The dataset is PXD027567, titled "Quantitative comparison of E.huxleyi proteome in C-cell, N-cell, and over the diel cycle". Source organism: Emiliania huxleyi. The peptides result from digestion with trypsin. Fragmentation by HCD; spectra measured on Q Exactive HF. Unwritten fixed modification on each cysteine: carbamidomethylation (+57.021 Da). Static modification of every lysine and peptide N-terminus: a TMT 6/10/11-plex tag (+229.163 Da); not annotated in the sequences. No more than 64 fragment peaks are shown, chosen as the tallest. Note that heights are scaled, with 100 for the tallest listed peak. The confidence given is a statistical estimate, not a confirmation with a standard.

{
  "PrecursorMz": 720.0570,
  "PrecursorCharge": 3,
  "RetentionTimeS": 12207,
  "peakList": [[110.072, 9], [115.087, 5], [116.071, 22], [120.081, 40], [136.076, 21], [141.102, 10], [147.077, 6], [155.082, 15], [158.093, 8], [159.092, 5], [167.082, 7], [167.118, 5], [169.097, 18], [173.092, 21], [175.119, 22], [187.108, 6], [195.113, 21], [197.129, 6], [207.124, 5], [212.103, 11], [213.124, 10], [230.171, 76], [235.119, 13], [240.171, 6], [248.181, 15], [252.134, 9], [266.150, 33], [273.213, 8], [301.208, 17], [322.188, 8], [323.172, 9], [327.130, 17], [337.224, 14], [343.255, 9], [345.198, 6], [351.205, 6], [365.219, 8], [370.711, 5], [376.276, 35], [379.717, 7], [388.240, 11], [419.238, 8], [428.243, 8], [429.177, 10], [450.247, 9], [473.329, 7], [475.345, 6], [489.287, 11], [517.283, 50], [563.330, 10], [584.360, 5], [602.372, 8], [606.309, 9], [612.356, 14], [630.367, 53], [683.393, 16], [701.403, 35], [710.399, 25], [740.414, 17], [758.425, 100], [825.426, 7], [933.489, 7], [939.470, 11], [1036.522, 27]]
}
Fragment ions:
  175.119 y1
  322.188 y2
  450.247 y3
  563.330 y4
  710.399 y5
  825.426 y6
  939.470 y7
  1036.522 y8
  301.208 b1
  388.240 b2
  517.283 b3
  630.367 b4
  701.403 b5
  758.425 b6
  158.093 y1-NH3
  612.356 b4-H2O
  683.393 b5-H2O
  740.414 b6-H2O
  273.213 a1
  489.287 a3
  602.372 a4
  141.102 int PA-CO
  155.082 int GP
  167.118 int PP-CO
  169.097 int PA
  195.113 int PP
  197.129 int VP
  212.103 int PN
  252.134 int GPP
  266.150 int PPA
  323.172 int AGPP
  327.130 int PND
  365.219 int PPAV
  120.081 immonium F
  230.171 whole tag
Putative peptide: ASELAGPPAVPNDFLQFR, high
PTMs: only the fixed ones
Theoretical neutral mass: 2157.1421 Da
Intensity explained: 72%
Bonds covered: 14 of 17
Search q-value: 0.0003
Observed mass: 2157.149 Da
Order not shown by the fragments: P7-V10